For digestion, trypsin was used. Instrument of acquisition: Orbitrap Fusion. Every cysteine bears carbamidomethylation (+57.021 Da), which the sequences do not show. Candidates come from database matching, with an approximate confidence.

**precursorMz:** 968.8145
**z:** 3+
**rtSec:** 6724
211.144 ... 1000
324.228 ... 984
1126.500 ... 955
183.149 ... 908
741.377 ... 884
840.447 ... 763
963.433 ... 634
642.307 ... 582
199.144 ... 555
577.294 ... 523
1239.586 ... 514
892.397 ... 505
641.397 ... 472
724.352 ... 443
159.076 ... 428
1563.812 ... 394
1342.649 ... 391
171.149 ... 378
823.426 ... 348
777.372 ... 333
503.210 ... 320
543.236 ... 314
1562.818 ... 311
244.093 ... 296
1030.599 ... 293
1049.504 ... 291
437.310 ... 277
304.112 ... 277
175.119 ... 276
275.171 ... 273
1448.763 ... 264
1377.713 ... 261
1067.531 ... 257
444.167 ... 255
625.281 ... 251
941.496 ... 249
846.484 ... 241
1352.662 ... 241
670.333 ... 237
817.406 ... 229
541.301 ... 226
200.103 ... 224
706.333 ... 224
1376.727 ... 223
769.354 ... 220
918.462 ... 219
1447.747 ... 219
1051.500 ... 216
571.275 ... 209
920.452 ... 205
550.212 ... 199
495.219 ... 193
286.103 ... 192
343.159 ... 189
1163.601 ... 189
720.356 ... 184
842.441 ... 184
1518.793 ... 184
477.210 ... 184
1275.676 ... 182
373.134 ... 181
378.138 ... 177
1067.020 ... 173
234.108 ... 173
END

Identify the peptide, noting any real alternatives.
VVVNEEAVTSDAQPLLIYADAEKGSASAG
How sure: 90%

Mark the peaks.
internal PL = 211.14 | internal PLL = 324.23 | y12 = 1126.50 | internal PL-CO = 183.15 | b7 = 741.38 | b8 = 840.45 | y11 = 963.43 | b2 = 199.14 | y7 = 577.29 | y13 = 1239.59 | y10 = 892.40 | b7-NH3 = 724.35 | internal SA = 159.08 | y16 isotope = 1563.81 | b13 = 1342.65 | a2 = 171.15 | b8-NH3 = 823.43 | y9 = 777.37 | y16 = 1562.82 | internal NE = 244.09 | internal PLLI = 437.31 | internal TSD = 304.11 | b9 = 941.50 | y14 = 1352.66 | b6 = 670.33 | b5 = 541.30 | internal AQ = 200.10 | y8 = 706.33 | y15-H2O = 1447.75 | internal TSD-H2O = 286.10 | internal VNE = 343.16 | internal NEE = 373.13 | y3 = 234.11

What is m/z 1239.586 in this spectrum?
The ion observed at m/z 1239.586 is y13. It represents the last 13 residues (IYADAEKGSASAG), charge 1+.

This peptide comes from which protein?
ATP-dependent Clp protease ATP-binding subunit ClpX (clpX, Q5LUP9, Ruegeria pomeroyi), residues 394 to 422.